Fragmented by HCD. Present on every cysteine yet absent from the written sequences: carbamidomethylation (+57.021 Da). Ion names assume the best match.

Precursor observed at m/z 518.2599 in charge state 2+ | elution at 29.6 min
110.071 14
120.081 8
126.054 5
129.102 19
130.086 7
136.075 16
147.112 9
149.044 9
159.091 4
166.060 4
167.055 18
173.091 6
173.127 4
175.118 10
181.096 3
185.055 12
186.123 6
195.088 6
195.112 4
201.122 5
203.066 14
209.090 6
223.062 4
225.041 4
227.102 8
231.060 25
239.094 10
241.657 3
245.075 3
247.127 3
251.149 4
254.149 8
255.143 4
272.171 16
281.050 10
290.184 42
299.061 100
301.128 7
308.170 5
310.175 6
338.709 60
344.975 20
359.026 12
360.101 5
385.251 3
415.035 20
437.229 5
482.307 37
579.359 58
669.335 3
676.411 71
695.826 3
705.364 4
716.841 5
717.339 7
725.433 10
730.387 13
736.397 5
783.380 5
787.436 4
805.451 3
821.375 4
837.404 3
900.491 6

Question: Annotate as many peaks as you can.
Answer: 676.411: y6+ | 338.709: y6++ | 579.359: y5+ | 290.184: y5++ | 482.307: y4+ | 231.060: b2+ | 272.171: y2+ | 203.066: a2+ | 175.118: y1+ | 227.102: internal-EP | 209.090: internal-EP-H2O | 360.101: b3+ | 195.112: internal-PP | 787.436: y7-H2O+ | 255.143: y2-NH3+ | 241.657: y4++ | 805.451: y7+ | 245.075: internal-DE | 385.251: y3+

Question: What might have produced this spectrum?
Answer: DDEPPPLPR (confidence 0.99)

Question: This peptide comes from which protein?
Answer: Membrane-associated progesterone receptor component 1 (PGRMC1, O00264), residues 59 to 67.

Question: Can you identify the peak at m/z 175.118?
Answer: Identity of m/z 175.118: y1+ - the last residue (R), charge 1+.

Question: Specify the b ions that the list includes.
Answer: b2 and b3.

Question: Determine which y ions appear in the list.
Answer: y1, y2, y3, y4, y5, y6 and y7.